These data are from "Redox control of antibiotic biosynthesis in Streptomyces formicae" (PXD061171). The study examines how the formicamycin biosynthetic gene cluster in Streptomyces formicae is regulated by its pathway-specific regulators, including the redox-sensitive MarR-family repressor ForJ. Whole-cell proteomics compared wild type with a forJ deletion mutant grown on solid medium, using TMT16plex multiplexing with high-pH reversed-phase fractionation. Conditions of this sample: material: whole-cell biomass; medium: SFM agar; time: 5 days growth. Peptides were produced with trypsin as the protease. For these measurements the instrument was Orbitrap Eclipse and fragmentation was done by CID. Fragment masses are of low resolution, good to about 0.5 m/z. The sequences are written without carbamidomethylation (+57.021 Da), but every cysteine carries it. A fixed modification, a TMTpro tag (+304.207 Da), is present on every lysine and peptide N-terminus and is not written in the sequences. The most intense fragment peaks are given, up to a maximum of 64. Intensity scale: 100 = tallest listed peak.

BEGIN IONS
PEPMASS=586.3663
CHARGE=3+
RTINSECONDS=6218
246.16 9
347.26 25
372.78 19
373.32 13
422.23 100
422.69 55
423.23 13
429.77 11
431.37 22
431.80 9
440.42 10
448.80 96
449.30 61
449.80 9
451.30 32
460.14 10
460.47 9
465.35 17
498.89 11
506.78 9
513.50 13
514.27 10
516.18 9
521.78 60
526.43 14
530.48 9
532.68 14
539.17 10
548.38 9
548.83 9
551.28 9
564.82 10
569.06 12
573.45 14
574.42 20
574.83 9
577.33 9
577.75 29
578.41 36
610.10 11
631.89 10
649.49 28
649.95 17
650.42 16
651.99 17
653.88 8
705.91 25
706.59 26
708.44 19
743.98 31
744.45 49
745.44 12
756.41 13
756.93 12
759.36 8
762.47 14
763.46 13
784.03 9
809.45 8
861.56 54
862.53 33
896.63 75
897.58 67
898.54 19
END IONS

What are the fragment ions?
246.16 -> y2 | 347.26 -> y3 | 448.80 -> y8++ | 460.14 -> y4 | 548.38 -> b3 | 548.83 -> y10++ | 573.45 -> y5 | 649.49 -> b10++ | 705.91 -> b11++ | 744.45 -> b5-H2O | 745.44 -> b5-H2O 13C | 762.47 -> b5 | 861.56 -> b6 | 862.53 -> b6 13C | 896.63 -> y8

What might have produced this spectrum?
ADGLTVPILILTAR (99%)

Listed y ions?
y2, y3, y4, y5, y8 and y10.

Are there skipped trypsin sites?
Missed sites: 0.

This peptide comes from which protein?
Putative two-component system response regulator (KY5_3225c, A0A291Q9T4), residues 69 to 82.